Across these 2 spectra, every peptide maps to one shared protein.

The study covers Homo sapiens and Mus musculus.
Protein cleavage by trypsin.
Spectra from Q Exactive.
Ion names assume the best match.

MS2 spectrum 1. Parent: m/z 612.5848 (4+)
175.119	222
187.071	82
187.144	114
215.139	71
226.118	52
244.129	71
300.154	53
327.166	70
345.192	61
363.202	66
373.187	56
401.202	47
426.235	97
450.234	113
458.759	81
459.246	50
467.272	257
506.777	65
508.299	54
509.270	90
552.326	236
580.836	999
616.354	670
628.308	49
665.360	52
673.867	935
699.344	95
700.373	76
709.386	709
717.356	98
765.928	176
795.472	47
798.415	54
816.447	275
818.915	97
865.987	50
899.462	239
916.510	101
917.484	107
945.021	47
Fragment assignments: 580.84 y11++ | 673.87 y13++ | 709.39 y14++ | 616.35 y12++ | 816.45 y16++ | 467.27 y8++ | 899.46 b10-H2O | 552.33 y10++ | 175.12 y1 | 765.93 y15++ | 187.14 int TL-CO | 916.51 y8-NH3 | 717.36 b8 | 426.24 int PASAV | 699.34 b8-H2O | 187.07 int AD | 458.76 y8-NH3++ | 215.14 int TL | 244.13 b3 | 327.17 int PASA | 373.19 b4-H2O | 508.30 y4 | 798.42 b9-H2O | 300.15 int LAD | 665.36 y13-NH3++ | 226.12 b3-H2O | 865.99 y17++ | 628.31 b7-H2O | 401.20 int TLAD | 945.02 y19++
Sequences that fit:
- VGSFPASAVTLADAGGLPATRPVHR	0.99

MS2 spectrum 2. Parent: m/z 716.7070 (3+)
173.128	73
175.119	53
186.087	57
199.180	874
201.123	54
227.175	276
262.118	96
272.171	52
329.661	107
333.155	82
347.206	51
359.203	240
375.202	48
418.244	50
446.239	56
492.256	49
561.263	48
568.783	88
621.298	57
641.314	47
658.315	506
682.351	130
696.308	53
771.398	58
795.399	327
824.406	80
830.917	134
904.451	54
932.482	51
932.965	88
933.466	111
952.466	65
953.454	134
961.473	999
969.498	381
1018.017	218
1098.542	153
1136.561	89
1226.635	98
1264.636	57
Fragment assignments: 961.47 y18++ | 199.18 a2 | 658.32 y6 | 969.50 y9 | 795.40 y14++ | 227.18 b2 | 359.20 y3 | 1018.02 y19++ | 1098.54 y10 | 830.92 y15++ | 682.35 y12++ | 933.47 y17++ 13C | 329.66 y6++ | 1226.64 y11 | 262.12 int GGF | 932.97 y17++ | 333.16 int GGFA | 952.47 y9-NH3 | 771.40 y7 | 621.30 int PEHKE | 904.45 y16++ | 175.12 y1 | 272.17 y2 | 492.26 int PEHK | 561.26 y5 | 375.20 int LGGF | 641.31 y18+++
Sequences that fit:
- ILGGFAPEHKEPTLPSDSPR	0.99

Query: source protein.
Non-receptor tyrosine-protein kinase TNK1 (TNK1, Q13470, Homo sapiens).

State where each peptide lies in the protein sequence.
ILGGFAPEHKEPTLPSDSPR (79-98), VGSFPASAVTLADAGGLPATRPVHR (432-456).

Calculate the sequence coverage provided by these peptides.
Of 666 residues, they cover 45 (7%).